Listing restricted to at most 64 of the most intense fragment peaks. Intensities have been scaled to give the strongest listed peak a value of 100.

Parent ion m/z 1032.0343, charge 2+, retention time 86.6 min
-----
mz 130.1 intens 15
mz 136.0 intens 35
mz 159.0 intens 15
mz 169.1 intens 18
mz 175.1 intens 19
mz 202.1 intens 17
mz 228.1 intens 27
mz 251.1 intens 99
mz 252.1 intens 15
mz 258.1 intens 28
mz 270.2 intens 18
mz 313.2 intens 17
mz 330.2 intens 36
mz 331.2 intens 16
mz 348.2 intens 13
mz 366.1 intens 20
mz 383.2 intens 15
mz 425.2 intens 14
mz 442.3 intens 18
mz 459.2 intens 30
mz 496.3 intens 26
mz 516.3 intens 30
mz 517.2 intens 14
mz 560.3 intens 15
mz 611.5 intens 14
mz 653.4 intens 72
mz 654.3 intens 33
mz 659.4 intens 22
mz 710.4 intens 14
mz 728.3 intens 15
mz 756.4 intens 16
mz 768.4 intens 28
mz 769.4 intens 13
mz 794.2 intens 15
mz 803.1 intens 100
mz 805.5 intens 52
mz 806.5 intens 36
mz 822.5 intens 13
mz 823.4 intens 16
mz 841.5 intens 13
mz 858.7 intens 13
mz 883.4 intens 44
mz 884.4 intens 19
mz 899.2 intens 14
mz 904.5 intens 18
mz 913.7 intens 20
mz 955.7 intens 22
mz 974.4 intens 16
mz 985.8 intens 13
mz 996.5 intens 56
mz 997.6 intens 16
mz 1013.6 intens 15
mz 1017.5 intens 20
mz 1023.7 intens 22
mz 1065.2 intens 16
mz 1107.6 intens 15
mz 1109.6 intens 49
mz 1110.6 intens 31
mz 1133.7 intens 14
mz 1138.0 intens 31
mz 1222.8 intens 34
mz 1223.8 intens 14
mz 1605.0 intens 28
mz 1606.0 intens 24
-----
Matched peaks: y1 +R at 175.1, y4 +PML at 516.3, y5 +H at 653.4, y6 +D at 768.4, y7 +D at 883.4, y8 +I at 996.5, y9 +L at 1109.6, y10 +L at 1222.8, y14 at 1605.0, y14 2+ at 803.1, b2 +SN at 202.1, b3 +Q at 330.2, b4 +E at 459.2, b7 +PAT at 728.3, b8 +I at 841.5, y2-H2O at 270.2, y15-H2O 2+ at 858.7, b3-NH3 at 313.2, b4-NH3 at 442.3, b7-H2O at 710.4, b8-H2O at 823.4, y5 13C at 654.3, y6 13C at 769.4, y7 13C at 884.4, y8 13C at 997.6, y9 13C at 1110.6, y10 13C at 1223.8, y14 13C at 1606.0
Best candidate: SNQEPATILLIDDHPMLR, 99%
Chemical formula: C89H147N25O29S; Theoretical neutral mass: 2062.0517 Da; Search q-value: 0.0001; Neutral mass: 2062.054 Da; Order taken from the database: S1-N2, P5-T7, P15-L17

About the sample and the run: Digestion of the proteins employed trypsin. Setup: Orbitrap Fusion, HCD. Fragment m/z values are accurate only to about 0.5.